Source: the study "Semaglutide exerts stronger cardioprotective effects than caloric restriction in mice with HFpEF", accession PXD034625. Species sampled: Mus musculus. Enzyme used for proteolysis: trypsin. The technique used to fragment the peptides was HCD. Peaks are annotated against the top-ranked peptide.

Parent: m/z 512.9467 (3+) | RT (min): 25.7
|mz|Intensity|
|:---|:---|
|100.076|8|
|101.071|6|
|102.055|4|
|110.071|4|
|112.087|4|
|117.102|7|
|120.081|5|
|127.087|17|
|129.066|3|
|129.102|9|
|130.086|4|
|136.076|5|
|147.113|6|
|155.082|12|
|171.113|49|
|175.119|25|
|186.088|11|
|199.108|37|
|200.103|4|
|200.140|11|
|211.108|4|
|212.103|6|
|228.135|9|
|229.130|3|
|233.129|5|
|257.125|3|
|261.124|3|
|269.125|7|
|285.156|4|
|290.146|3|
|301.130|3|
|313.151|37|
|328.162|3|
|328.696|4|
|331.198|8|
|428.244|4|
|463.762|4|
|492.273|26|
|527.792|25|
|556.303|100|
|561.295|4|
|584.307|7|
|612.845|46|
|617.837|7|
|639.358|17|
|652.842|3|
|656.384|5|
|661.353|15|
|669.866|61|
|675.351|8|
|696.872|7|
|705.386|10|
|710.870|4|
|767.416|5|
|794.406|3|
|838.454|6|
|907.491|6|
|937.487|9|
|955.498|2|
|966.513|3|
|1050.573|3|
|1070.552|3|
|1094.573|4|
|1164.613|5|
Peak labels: y1 +R (175.12), y2 +D (290.15), y5 +PLR (656.38), y5^2 (328.70), y7^2 +AQ (428.24), y8^2 +A (463.76), y9^2 +G (492.27), y10^2 +A (527.79), y11^2 +G (556.30), y12^2 +L (612.85), y13^2 +N (669.87), y14^2 +A (705.39), b2 +[Delta:H(2)C(2)]-TA (199.11), b3 +N (313.15), y5-NH3 (639.36), y6-NH3 (767.42), y7-NH3 (838.45), y9-NH3 (966.51), y11-NH3 (1094.57), y13-NH3^2 (661.35), y14-NH3^2 (696.87), a1 (100.08), a2 (171.11), a3 (285.16), int. GA (129.07), int. AN (186.09), int. AQ (200.10), int. NL-CO (200.14), int. NL (228.14), int. GAGA (257.13), int. GAAQ (328.16), imm(Q) (101.07), imm(R-NH3) (112.09)
Potential peptides:
1. [Delta:H(2)C(2)]-TANLGAGAAQPLRDR - 0.80
Precursor neutral mass: 1535.818 Da